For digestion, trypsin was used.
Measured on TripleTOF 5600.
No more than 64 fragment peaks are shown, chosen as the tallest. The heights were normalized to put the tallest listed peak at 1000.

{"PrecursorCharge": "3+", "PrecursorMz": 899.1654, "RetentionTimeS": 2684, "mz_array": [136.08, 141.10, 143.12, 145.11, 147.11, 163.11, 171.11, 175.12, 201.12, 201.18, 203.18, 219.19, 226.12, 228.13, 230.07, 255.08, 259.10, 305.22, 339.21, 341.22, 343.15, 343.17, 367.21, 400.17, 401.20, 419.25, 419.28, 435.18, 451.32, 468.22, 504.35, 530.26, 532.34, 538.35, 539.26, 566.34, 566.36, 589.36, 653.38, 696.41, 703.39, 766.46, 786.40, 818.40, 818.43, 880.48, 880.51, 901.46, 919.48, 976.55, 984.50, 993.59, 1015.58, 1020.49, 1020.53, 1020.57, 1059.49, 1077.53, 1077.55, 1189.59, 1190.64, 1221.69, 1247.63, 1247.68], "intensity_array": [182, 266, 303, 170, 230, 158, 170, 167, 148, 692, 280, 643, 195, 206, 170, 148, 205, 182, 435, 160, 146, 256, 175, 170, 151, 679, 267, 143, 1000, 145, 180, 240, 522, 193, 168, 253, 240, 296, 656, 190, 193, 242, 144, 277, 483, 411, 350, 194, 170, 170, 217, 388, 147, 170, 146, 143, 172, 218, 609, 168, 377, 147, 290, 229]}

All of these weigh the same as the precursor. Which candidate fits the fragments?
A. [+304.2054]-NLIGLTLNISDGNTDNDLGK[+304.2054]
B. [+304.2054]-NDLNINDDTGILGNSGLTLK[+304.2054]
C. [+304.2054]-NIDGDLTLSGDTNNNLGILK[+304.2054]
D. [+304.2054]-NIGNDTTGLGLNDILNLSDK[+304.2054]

Option D, [+304.2054]-NIGNDTTGLGLNDILNLSDK[+304.2054]. Looking at matched b and y ions, we get 2 for A, 1 for B, 4 for C and 15 for D.

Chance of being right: 0.99
Fragment ions: y1 451.32 | y2 566.34 | y3 653.38 | y4 766.46 | y5 880.51 | y6 993.59 | y8 1221.69 | b2 532.34 | b3 589.36 | b5 818.43 | b6 919.48 | b7 1020.53 | b8 1077.55 | b9 1190.64 | b10 1247.63 | y6-NH3 976.55 | y14-NH3(2+) 880.48 | b6-H2O 901.46 | a2 504.35 | GLG internal 228.13 | ILN internal 341.22